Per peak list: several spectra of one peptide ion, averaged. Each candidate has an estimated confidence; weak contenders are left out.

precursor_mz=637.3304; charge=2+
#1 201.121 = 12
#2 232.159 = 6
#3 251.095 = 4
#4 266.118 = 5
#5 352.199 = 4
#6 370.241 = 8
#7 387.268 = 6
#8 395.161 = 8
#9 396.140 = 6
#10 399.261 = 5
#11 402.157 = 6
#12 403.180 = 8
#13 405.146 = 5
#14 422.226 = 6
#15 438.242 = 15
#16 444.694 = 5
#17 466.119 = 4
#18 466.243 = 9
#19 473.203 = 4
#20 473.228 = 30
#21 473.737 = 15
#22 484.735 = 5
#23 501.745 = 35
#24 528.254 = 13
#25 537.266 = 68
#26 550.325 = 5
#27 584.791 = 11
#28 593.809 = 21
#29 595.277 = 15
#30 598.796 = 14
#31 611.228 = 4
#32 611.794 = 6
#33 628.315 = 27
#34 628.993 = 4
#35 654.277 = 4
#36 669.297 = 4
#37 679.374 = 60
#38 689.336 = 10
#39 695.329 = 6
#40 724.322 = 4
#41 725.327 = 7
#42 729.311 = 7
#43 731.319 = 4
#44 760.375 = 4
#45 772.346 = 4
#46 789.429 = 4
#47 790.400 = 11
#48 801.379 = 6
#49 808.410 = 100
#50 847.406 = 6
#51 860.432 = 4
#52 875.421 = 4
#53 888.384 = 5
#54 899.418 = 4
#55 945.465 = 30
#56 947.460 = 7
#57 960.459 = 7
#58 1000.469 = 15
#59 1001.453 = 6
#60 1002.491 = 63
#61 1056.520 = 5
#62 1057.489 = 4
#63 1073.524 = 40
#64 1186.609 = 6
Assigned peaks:
- 387.27: y3 +IVR
- 550.33: y4 +Y
- 679.37: y5 +E
- 808.41: y6 +E
- 945.47: y7 +H
- 473.23: y7(2+)
- 1002.49: y8 +G
- 501.75: y8(2+)
- 1073.52: y9 +A
- 537.27: y9(2+)
- 1186.61: y10 +L
- 593.81: y10(2+)
- 201.12: b2 +SL
- 466.24: b5 +AGH
- 595.28: b6 +E
- 724.32: b7 +E
- 1000.47: b9 +YI
- 370.24: y3-NH3
- 790.40: y6-H2O
- 528.25: y9-H2O(2+)
- 438.24: a5
- 628.32: parent-H2O(2+)
- 266.12: int. AGH
- 395.16: int. AGHE
- 473.74: y7(2+) M+1
Potential peptides:
1) SLAGHEEYIVR | very high, 99%
Modifications: none
Elemental formula: C56H88N16O18
Calculated monoisotopic mass: 1272.6463 Da
Share of listed intensity explained: 74%
Bond coverage: 9 of 10
Order not shown by the fragments: V10-R11

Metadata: Organism of origin: Zea mays. Fragmented by CID.